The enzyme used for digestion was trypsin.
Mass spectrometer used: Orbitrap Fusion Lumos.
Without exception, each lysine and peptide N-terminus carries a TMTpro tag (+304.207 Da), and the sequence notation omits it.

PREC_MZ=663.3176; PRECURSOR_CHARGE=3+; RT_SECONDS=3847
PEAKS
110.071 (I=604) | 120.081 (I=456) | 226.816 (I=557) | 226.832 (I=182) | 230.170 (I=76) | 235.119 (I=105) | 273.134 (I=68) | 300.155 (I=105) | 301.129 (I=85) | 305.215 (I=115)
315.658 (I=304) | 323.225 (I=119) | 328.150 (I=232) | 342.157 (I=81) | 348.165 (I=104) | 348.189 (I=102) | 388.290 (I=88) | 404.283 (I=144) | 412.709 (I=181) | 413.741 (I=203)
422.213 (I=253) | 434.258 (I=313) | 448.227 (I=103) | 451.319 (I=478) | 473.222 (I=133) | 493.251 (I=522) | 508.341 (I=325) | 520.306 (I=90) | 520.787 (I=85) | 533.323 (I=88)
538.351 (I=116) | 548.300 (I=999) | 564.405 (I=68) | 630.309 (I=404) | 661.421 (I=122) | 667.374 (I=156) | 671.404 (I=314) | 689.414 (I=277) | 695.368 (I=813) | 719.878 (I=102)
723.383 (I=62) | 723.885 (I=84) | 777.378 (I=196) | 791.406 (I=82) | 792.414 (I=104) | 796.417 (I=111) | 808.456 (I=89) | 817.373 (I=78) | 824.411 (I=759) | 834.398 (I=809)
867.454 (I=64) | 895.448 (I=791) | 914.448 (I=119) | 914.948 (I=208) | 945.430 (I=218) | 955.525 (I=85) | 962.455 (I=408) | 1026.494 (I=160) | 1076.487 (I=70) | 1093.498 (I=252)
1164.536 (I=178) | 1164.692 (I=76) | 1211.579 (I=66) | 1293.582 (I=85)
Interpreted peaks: 422.213 is y3 +GW(kyn)R, 493.251 is y4 +A, 630.309 is y5 +H, 315.658 is y5++, 777.378 is y6 +F, 834.398 is y7 +G, 962.455 is y8 +Q, 1093.498 is y9 +M, 1164.536 is y10 +A, 1293.582 is y11 +E, 434.258 is b1 +E, 548.300 is b2 +N, 695.368 is b3 +F, 824.411 is b4 +E, 895.448 is b5 +A, 1026.494 is b6 +M, 1211.579 is b8 +QG, 348.165 is y2-NH3, 817.373 is y7-NH3, 945.430 is y8-NH3, 473.222 is y8-NH3++, 520.306 is a2, 667.374 is a3, 796.417 is a4, 867.454 is a5, 342.157 is int GFH, 110.071 is H immonium, 120.081 is F immonium, 305.215 is tag ion
Best match: ENFEAMQGFHAGW(kyn)R
Posterior probability: 85%
Also possible: none close
Molecular formula: C82[13C]7H127N23[15N]2O25S
Theoretical neutral mass: 1986.9331 Da
Explained intensity: 64%
Backbone bonds with an ion: 11 of 13
Observed mass: 1986.931 Da
Stretches of unproven order: G12-R14